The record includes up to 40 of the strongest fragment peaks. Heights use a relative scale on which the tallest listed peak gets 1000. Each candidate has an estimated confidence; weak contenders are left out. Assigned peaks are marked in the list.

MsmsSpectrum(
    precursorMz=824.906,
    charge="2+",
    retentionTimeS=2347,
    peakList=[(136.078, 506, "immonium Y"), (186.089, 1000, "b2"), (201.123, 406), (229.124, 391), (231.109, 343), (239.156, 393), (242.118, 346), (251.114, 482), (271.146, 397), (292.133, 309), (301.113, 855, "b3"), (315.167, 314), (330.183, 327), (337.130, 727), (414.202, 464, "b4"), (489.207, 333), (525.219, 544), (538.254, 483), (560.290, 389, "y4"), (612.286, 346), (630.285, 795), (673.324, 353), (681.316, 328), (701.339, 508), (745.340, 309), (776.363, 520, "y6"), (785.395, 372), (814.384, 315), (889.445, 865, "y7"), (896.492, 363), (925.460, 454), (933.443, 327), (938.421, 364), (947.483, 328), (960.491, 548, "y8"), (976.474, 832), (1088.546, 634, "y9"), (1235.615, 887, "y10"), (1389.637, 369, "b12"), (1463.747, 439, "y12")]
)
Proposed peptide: NADLFQAITDHYIQ (confidence 99%)
Formula: C74H109N19O24; Calculated monoisotopic mass: 1647.7893 Da; Explained intensity: 39%; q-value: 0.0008; Source protein: Prolyl 3-hydroxylase 1 (P3H1, Q32P28); Organism: Homo sapiens; Measured neutral mass: 1647.797 Da; Order not fixed by the main ion series: N1-A2, T9-D10, H11-Y12, I13-Q14

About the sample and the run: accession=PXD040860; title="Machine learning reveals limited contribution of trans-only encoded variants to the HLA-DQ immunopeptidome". The sample under study is from Homo sapiens. The sample: run type: fraction series; strain: IHW09063; material: HLA-homozygous B lymphoblastoid cells; medium: RPMI with 15% fetal bovine serum and sodium pyruvate; extract: HLA-DQ-bound peptides (SPVL3 antibody affinity eluate); fraction: RP-HPLC fraction 25. The spectra come from peptides that were not subjected to protease digestion. Instrument for these spectra: TripleTOF 5600.